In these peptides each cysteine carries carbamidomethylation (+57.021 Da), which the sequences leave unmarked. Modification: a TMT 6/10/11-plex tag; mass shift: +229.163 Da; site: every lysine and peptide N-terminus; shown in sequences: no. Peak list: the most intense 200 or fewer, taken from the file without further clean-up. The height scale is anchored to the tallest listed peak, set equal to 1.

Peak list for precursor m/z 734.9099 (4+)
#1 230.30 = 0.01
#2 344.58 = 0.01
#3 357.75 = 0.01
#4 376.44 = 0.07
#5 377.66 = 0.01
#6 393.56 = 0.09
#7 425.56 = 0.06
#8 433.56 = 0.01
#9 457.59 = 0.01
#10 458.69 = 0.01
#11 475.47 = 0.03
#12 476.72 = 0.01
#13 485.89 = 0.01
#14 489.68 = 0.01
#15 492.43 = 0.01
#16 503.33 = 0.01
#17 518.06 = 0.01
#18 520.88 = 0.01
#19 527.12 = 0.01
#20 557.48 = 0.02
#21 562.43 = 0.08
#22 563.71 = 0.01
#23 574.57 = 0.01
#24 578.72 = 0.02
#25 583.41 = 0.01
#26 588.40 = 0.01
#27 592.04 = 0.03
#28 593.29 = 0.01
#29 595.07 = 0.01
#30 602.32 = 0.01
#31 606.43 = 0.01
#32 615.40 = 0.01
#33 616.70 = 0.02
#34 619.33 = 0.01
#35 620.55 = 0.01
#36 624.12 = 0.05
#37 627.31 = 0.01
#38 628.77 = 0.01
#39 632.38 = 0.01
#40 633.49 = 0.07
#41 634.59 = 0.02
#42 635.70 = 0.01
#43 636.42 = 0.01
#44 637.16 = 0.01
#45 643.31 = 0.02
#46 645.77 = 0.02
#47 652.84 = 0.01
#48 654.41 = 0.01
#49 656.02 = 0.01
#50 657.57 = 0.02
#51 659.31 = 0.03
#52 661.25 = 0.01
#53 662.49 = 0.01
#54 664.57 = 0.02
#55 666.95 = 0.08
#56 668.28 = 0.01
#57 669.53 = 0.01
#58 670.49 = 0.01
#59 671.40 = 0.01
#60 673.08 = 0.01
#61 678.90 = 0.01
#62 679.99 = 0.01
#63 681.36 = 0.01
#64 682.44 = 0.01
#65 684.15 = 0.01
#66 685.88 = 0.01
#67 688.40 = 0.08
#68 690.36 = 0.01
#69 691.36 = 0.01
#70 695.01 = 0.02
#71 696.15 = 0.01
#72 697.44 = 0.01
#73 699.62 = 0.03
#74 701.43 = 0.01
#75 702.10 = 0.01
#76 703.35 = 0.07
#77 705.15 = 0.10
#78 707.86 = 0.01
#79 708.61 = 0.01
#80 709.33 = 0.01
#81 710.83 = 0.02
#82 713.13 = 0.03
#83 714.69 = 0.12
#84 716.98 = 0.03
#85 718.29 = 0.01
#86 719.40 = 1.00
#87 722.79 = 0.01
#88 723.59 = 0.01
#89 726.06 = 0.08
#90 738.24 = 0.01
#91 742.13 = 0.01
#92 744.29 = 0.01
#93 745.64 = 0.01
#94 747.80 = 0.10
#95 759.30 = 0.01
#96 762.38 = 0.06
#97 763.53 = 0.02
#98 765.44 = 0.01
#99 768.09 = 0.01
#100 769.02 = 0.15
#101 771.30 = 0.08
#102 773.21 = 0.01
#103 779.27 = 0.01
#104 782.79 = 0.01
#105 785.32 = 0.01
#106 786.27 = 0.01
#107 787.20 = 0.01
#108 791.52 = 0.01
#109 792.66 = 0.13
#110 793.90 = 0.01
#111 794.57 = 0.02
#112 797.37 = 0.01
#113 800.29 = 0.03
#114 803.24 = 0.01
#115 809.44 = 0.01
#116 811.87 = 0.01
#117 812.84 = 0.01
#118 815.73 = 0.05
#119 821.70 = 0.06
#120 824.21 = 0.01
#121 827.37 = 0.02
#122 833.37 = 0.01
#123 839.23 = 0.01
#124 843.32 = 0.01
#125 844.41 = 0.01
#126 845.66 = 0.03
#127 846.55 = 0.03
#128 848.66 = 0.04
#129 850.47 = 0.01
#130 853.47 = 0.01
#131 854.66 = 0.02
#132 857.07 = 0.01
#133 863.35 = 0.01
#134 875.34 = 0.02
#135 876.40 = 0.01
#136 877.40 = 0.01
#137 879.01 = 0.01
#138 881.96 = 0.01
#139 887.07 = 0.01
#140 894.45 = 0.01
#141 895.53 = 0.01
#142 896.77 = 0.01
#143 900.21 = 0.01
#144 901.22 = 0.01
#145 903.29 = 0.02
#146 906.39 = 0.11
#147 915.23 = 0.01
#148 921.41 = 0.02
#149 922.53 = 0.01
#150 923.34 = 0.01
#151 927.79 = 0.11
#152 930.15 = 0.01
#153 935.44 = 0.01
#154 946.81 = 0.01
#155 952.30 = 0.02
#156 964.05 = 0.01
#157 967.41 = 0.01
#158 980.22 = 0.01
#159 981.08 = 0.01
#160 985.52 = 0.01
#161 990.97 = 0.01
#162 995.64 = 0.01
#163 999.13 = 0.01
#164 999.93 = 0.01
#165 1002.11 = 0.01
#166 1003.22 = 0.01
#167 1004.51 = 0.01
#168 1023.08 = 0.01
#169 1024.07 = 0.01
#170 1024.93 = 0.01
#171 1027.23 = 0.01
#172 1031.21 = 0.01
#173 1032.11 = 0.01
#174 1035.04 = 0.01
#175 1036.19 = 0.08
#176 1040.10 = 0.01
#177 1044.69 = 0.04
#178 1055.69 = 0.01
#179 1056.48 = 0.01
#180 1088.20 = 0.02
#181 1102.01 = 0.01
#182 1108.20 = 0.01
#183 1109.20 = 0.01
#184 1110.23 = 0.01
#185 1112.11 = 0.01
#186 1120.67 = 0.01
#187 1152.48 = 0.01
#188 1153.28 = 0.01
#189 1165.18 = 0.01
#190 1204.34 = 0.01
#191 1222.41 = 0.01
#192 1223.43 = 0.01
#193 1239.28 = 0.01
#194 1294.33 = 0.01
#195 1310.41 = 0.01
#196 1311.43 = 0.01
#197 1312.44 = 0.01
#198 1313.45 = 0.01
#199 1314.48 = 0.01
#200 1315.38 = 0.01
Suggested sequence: M(ox)KDQGPDKENSGAIEASVK (0.99)
Chemical formula: C114[13C]16H218N28[15N]4O41S | Share of listed intensity explained: 19% | Cleavages seen: 8 of 18 | From protein: Protein virilizer homolog (VIRMA, Q69YN4) | Location: 366-384 | Taxon: Homo sapiens | Observed mass: 2935.610 Da
Fragment assignments:
| m/z | ion |
|---|---|
| 376.44 | y1 |
| 425.56 | b3++ |
| 475.47 | y2 |
| 562.43 | y3 |
| 624.12 | b7++ |
| 633.49 | y4 |
| 634.59 | y4 M+1 |
| 688.40 | b13+++ |
| 762.38 | y5 |
| 763.53 | y5 M+1 |
| 769.02 | b15+++ |
| 792.66 | b16+++ |
| 1044.69 | y16++ |

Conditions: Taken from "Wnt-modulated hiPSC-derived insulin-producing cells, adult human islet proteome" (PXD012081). Organism of origin: Homo sapiens. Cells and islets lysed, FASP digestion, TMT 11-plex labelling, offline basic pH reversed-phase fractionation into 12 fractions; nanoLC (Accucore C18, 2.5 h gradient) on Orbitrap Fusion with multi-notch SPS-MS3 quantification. Sample conditions: run type: fraction series; material: hiPSC-derived pancreatic endocrine cells and adult pancreatic islets (mixed in TMT pool); extract: basic pH reversed-phase peptide fraction. Proteins were proteolysed with trypsin. The fragmentation method was CID, and the measurements were made on Orbitrap Fusion. Expect fragment mass errors of up to 0.5 m/z.